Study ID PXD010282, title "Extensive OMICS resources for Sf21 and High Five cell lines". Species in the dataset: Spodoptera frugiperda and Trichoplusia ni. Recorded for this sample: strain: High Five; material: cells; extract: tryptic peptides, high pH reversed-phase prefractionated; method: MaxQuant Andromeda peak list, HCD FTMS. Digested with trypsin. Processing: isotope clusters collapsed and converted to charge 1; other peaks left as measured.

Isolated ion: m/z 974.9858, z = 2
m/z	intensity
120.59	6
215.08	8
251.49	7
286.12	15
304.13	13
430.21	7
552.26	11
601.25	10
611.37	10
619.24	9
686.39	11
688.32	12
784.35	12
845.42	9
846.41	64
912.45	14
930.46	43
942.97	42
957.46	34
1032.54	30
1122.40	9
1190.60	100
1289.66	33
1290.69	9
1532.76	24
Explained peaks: 1032.54 [y10]; 1190.60 [y12]; 1532.76 [y15]; 304.13 [b3]; 215.08 [b2-18]; 286.12 [b3-18]
Candidate: MTAINEVGTSTASPTAIER - 90%
PTMs: none
Error: -0.1 ppm
Bonds covered: 4 of 18
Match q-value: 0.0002
Source protein: Hemolin (LOC113508005, A0A7E5X0Q0)
Location: 1181-1199
Organism: Trichoplusia ni